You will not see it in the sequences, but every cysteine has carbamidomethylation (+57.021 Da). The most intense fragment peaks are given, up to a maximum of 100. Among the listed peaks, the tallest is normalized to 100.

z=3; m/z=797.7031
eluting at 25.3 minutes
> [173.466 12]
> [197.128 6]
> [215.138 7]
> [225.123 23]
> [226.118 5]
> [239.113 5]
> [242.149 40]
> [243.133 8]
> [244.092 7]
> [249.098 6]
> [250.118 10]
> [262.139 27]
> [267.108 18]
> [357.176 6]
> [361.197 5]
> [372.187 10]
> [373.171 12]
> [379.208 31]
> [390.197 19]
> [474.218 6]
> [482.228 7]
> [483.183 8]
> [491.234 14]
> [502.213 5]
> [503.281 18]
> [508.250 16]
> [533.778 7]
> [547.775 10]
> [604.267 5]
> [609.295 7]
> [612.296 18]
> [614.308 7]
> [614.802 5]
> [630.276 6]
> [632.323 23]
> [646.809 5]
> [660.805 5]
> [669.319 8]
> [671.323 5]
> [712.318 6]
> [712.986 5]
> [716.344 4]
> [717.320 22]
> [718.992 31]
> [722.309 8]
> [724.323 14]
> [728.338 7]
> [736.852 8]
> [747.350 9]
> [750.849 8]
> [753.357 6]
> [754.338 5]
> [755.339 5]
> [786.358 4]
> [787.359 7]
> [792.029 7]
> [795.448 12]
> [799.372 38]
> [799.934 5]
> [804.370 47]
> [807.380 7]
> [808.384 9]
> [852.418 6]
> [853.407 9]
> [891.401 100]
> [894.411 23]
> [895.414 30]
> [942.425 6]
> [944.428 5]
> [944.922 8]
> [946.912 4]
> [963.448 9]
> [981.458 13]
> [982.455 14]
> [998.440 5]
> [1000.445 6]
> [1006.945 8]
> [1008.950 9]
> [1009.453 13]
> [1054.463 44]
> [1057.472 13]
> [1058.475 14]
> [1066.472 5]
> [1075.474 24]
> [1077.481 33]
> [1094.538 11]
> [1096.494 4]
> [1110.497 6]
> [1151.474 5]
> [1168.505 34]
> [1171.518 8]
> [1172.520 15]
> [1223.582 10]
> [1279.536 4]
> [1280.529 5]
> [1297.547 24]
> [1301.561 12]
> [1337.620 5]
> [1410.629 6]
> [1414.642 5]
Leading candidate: IQHETDKEIENYSGDELQDK
Confidence: confident
Runners-up: none found
Modifications: none
Elemental formula: C100H155N27O41
Theoretical neutral mass: 2390.0874 Da
Error: +0.0 ppm
Matched intensity: 65%
Neutral mass: 2390.087 Da
Annotation: 262.139 [y2] | 390.197 [y3] | 503.281 [y4] | 632.323 [y5] | 747.350 [y6] | 804.370 [y7] | 891.401 [y8] | 1054.463 [y9] | 1168.505 [y10] | 1297.547 [y11] | 1410.629 [y12] | 942.425 [y16++] | 1006.945 [y17++] | 1075.474 [y18++] | 717.320 [y18+++] | 242.149 [b2] | 379.208 [b3] | 508.250 [b4] | 609.295 [b5] | 724.323 [b6] | 852.418 [b7] | 981.458 [b8] | 491.234 [b8++] | 1094.538 [b9] | 547.775 [b9++] | 1223.582 [b10] | 612.296 [b10++] | 1337.620 [b11] | 669.319 [b11++] | 750.849 [b12++] | 372.187 [y3-H2O] | 373.171 [y3-NH3] | 614.308 [y5-H2O] | 786.358 [y7-H2O] | 1151.474 [y10-NH3] | 1279.536 [y11-H2O] | 1280.529 [y11-NH3] | 998.440 [y17-NH3++] | 1066.472 [y18-H2O++] | 225.123 [b2-NH3] | 361.197 [b3-H2O] | 963.448 [b8-H2O] | 482.228 [b8-H2O++] | 660.805 [b11-NH3++] | 792.029 [p-NH3+++] | 215.138 [internal-EI-CO] | 239.113 [internal-HE-CO] | 243.133 [internal-EI] | 244.092 [internal-EN] | 249.098 [internal-HE-H2O] | 267.108 [internal-HE] | 357.176 [internal-IEN] | 474.218 [internal-ETDK] | 483.183 [internal-HETD] | 982.455 [b8 isotope]

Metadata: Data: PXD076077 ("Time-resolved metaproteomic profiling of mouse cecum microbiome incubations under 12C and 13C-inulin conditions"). Digestion protease: trypsin. Instrument used: Orbitrap Fusion. Fragmentation used: HCD.